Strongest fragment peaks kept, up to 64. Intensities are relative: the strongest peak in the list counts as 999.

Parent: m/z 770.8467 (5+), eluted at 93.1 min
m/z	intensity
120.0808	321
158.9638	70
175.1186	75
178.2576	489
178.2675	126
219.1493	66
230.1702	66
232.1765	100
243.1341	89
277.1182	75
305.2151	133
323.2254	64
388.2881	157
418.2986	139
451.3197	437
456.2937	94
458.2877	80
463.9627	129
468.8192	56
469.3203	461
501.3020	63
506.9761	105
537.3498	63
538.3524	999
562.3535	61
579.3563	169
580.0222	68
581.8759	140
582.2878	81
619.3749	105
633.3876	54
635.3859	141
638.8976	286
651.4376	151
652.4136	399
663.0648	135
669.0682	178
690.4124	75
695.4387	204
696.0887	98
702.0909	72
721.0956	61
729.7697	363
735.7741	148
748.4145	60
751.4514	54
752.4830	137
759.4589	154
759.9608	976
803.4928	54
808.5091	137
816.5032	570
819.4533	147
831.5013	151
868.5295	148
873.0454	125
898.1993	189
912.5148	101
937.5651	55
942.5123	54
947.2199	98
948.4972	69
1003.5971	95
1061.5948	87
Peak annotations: 120.0808 immonium F; 243.1341 LE internal; 277.1182 EF internal; 305.2151 whole tag; 418.2986 b1+; 451.3197 y1+; 469.3203 b3++; 538.3524 y2+; 562.3535 EK(+304.21) internal; 581.8759 b5++; 582.2878 PQNLE internal; 619.3749 GEK(+304.21) internal; 633.3876 EK(+304.21)A internal; 638.8976 b6++; 651.4376 y3+; 690.4124 GEK(+304.21)A internal; 695.4387 b7++; 748.4145 EGEK(+304.21) internal; 751.4514 b8-NH3++; 752.4830 y4+; 759.9608 b8++; 816.5032 b9++; 831.5013 b14+++; 873.0454 b10++; 898.1993 b16+++; 912.5148 y5+; 937.5651 b11++; 947.2199 b17+++
Possible sequences:
  (+304.21)-ISK(+304.21)PQNLEILEGEK(+304.21)AEFVC(+57.02)TISK(+304.21) [confident]
Molecular formula: C148[13C]28H293N33[15N]8O50S; Calculated monoisotopic mass: 3849.2068 Da; Cleavages seen: 17 of 22; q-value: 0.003; Protein: Titin (Ttn, A2ASS6); Protein positions: 14344-14366; Species: Mus musculus; Peptide ends: one end was not made by the enzyme

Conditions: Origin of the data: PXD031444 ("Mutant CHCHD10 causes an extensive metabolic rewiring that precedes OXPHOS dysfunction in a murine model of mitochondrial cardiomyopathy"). Source organism: Mus musculus. Protease used: trypsin. The instrument in this experiment was Orbitrap Fusion Lumos; ions were fragmented by HCD.